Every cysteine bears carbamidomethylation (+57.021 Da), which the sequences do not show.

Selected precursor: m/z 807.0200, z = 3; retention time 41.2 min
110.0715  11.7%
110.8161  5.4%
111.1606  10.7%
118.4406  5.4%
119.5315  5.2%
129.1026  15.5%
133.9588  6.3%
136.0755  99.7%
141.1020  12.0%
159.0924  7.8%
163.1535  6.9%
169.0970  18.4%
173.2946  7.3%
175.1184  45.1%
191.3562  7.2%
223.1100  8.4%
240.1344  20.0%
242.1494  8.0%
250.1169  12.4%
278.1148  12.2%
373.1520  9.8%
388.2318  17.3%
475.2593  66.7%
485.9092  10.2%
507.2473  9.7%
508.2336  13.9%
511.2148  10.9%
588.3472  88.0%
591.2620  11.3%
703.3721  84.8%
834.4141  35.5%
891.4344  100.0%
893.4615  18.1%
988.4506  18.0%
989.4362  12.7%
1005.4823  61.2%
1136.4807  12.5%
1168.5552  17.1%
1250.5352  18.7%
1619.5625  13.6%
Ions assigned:
m/z 175.1184: y1 +R
m/z 388.2318: y3 +VN
m/z 475.2593: y4 +S
m/z 588.3472: y5 +L
m/z 703.3721: y6 +D
m/z 834.4141: y7 +M
m/z 891.4344: y8 +G
m/z 1005.4823: y9 +N
m/z 169.0970: b2 +PA
m/z 240.1344: b3 +A
m/z 508.2336: b5 +MH
m/z 1136.4807: b11
m/z 988.4506: y9-NH3
m/z 141.1020: a2
m/z 250.1169: internal-YN-CO
m/z 278.1148: internal-YN
m/z 110.0715: imm. H
m/z 136.0755: imm. Y
Top candidate: PAAMHTGSYGYN[Deamidated]YNGMDLSVNR, 50%; alternatively PAAMHTGSYGYNYNGMDLSVNR selected as M+1, 45%
Either deamidation, or the instrument picked a heavier isotope.
Source protein: Homeobox protein Hox-B5 (HOXB5, P09067); Protein's organism: Homo sapiens

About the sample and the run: Sample organism: Homo sapiens. Ions fragmented via HCD.